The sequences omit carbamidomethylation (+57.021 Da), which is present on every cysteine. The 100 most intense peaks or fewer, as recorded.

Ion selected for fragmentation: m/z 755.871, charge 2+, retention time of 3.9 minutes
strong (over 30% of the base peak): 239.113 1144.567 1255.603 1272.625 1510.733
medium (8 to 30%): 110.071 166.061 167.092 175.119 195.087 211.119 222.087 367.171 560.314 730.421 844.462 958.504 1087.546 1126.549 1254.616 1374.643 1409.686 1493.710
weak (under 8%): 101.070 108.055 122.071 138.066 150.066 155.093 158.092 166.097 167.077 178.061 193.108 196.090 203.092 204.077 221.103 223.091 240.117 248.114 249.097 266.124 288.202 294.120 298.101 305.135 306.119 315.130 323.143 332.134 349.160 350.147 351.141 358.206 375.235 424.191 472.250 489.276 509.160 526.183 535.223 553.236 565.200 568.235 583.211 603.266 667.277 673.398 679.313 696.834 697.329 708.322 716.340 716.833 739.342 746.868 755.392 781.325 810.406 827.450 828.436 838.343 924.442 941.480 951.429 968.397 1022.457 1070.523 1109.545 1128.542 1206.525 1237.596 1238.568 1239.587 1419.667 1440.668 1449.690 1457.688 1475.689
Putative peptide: THQGENNGLANSIR
Certainty: 99%
PTMs: none | Molecular formula: C60H99N23O23 | Calculated monoisotopic mass: 1509.7284 Da | Precursor neutral mass: 1509.727 Da | Stretches of unproven order: none
Interpreted peaks:
101.070  imm. Q
110.071  imm. H
158.092  y1-NH3
175.119  y1
211.119  a2
221.103  b2-H2O
239.113  b2
240.117  b2 M+1
266.124  int HQ
288.202  y2
315.130  int QGE
323.143  int HQG
349.160  b3-H2O
350.147  b3-NH3
358.206  y3-NH3
367.171  b3
375.235  y3
424.191  b4
472.250  y4-NH3
489.276  y4
535.223  b5-H2O
553.236  b5
560.314  y5
603.266  b12-H2O 2+
667.277  b6
673.398  y6
696.834  y13-NH3 2+
697.329  y13-NH3 2+ M+1
730.421  y7
746.868  p-H2O 2+
781.325  b7
838.343  b8
844.462  y8
941.480  y9-NH3
951.429  b9
958.504  y9
1022.457  b10
1070.523  y10-NH3
1087.546  y10
1126.549  y11-H2O
1144.567  y11
1254.616  y12-H2O
1255.603  y12-NH3
1272.625  y12
1409.686  y13
1510.733  p

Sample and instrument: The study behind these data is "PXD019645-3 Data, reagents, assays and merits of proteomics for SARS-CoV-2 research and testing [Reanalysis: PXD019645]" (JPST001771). Conditions of this sample: material: cells. Proteins were digested with trypsin. Acquisition was done on Orbitrap Fusion Lumos.